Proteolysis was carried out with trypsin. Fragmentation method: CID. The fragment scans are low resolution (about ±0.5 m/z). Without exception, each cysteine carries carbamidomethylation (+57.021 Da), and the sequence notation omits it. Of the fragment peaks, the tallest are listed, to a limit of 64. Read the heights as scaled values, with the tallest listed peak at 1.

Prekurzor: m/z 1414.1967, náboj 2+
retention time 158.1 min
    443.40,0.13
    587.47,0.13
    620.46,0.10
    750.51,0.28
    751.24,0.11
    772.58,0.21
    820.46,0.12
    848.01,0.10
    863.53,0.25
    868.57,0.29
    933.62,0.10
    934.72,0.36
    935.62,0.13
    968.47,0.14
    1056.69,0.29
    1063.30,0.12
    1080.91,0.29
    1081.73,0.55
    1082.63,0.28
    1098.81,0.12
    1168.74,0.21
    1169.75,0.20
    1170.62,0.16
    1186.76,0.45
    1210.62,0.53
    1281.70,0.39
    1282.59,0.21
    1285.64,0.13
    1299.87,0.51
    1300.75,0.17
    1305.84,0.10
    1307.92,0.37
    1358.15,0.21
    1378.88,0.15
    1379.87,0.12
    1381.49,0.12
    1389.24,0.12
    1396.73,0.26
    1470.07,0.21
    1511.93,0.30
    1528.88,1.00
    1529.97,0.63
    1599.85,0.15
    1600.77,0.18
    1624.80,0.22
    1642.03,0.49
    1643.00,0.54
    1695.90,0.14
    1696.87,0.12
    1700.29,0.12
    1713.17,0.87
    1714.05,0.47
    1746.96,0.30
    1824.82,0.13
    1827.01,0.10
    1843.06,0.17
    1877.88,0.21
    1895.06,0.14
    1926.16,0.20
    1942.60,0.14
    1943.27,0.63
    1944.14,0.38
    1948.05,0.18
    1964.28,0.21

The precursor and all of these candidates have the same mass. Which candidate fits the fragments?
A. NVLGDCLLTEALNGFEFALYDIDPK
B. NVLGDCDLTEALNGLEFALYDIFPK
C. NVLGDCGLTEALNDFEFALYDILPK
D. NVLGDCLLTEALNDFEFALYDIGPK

A, sequence NVLGDCLLTEALNGFEFALYDIDPK.

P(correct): 0.99
Marked peaks:
* 587.47 = y_5
* 750.51 = y_6
* 772.58 = b_7
* 863.53 = y_7
* 868.57 = b_8-NH3
* 934.72 = y_8
* 935.62 = y_8 isotope
* 1081.73 = y_9
* 1082.63 = y_9 isotope
* 1098.81 = b_10-NH3
* 1168.74 = b_11-H2O
* 1186.76 = b_11
* 1210.62 = y_10
* 1299.87 = b_12
* 1300.75 = b_12 isotope
* 1307.92 = y_23^2
* 1511.93 = y_13-NH3
* 1528.88 = y_13
* 1529.97 = y_13 isotope
* 1642.03 = y_14
* 1643.00 = y_14 isotope
* 1695.90 = y_15-NH3
* 1696.87 = y_15-NH3 isotope
* 1713.17 = y_15
* 1714.05 = y_15 isotope
* 1746.96 = b_16
* 1926.16 = y_17-NH3
* 1943.27 = y_17
* 1944.14 = y_17 isotope
* 1948.05 = b_18-NH3